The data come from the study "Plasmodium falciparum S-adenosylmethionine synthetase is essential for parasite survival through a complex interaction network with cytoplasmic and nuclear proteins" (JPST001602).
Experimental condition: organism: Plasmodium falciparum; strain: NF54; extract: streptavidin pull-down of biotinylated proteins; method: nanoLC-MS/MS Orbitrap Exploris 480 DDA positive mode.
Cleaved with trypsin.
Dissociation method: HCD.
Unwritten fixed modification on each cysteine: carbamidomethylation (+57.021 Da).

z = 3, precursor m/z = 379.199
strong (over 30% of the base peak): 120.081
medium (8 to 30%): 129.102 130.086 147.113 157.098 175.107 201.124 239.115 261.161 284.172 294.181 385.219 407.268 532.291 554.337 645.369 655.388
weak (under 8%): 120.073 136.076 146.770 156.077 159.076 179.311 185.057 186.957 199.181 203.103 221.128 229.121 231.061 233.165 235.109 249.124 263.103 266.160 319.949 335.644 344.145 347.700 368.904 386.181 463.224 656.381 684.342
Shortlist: {"FDDILFTHK": "99%"}
PTMs: none
Theoretical neutral mass: 1134.5710 Da
Share of listed intensity explained: 65%
Bond coverage: 6 of 8
Neutral mass: 1134.575 Da
Order not fixed by the main ion series: F1-D2, D3-I4
Fragment assignments: 147.113: y1 +K, 284.172: y2 +H, 385.219: y3 +T, 532.291: y4 +F, 645.369: y5 +L, 263.103: b2 +FD, 129.102: y1-H2O, 130.086: y1-NH3, 266.160: y2-H2O, 235.109: a2, 201.124: int DI-CO, 221.128: int FT-CO, 229.121: int DI, 231.061: int DD, 233.165: int LF-CO, 239.115: int TH, 249.124: int FT, 261.161: int LF, 344.145: int DDI, 386.181: int FTH, 120.081: immonium F